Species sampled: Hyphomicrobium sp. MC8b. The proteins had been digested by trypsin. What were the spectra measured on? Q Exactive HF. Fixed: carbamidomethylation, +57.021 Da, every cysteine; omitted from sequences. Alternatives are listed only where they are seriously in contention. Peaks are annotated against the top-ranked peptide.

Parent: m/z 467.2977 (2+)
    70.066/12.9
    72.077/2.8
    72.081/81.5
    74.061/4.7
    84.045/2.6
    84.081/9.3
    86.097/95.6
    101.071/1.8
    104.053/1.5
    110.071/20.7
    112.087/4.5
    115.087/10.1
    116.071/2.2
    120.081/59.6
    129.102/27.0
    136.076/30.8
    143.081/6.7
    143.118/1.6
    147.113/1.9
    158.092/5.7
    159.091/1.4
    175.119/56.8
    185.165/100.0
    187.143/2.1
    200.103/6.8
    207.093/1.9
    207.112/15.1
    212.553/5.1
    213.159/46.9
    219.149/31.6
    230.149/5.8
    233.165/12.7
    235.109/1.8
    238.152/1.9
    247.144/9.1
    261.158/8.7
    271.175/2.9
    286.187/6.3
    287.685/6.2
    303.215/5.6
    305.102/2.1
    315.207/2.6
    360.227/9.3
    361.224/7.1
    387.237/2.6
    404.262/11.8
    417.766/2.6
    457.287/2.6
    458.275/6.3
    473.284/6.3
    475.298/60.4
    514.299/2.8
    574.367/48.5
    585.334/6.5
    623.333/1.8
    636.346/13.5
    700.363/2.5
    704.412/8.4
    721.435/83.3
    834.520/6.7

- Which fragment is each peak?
  175.119 (y1+) | 303.215 (y2+) | 404.262 (y3+) | 475.298 (y4+) | 238.152 (y4++) | 574.367 (y5+) | 287.685 (y5++) | 721.435 (y6+) | 361.224 (y6++) | 834.520 (y7+) | 417.766 (y7++) | 213.159 (b2+) | 360.227 (b3+) | 158.092 (y1-NH3+) | 286.187 (y2-NH3+) | 387.237 (y3-NH3+) | 457.287 (y4-H2O+) | 458.275 (y4-NH3+) | 704.412 (y6-NH3+) | 185.165 (a2+) | 219.149 (int FV-CO) | 230.149 (int TK) | 233.165 (int LF-CO) | 247.144 (int FV) | 261.158 (int LF) | 72.081 (V immonium) | 74.061 (T immonium) | 84.081 (K-NH3 immonium) | 86.097 (L/I immonium) | 112.087 (R-NH3 immonium) | 120.081 (F immonium)

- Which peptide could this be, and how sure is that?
  #1 VLFVATKR: 0.99

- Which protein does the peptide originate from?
  Small ribosomal subunit protein uS2 (rpsB, A0A1I7NFZ0, Hyphomicrobium facile), residues 69 to 76 (shared; other genes: 1).

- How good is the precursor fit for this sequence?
  Using the theoretical m/z of 467.2976, one obtains an error of +0.1 ppm.